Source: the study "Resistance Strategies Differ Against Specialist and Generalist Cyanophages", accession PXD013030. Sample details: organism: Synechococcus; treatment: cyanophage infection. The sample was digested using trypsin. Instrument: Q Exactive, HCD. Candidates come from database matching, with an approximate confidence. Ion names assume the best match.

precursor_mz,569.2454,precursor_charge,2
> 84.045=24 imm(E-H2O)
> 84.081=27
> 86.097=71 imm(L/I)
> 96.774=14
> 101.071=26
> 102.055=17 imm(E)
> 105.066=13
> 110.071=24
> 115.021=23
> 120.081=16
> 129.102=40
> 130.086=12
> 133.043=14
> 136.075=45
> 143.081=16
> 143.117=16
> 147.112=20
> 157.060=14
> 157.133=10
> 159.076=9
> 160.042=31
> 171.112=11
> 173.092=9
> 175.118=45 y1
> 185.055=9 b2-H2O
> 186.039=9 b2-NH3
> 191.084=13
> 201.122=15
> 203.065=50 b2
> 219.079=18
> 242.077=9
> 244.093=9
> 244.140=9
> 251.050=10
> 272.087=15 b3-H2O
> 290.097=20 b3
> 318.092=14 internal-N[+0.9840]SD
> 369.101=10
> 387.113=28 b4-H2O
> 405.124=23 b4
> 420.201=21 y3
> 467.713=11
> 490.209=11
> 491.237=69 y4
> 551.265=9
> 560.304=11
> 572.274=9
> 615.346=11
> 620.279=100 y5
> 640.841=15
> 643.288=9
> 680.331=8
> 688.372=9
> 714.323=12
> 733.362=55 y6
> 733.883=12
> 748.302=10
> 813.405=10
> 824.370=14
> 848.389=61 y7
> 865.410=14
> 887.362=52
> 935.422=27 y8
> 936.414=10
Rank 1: SN[+0.9840]SDLEANMR
Chance of being right: 90%
Theoretical neutral mass: 1136.4768 Da | Precursor error: -0.5 ppm | Share of listed intensity explained: 48%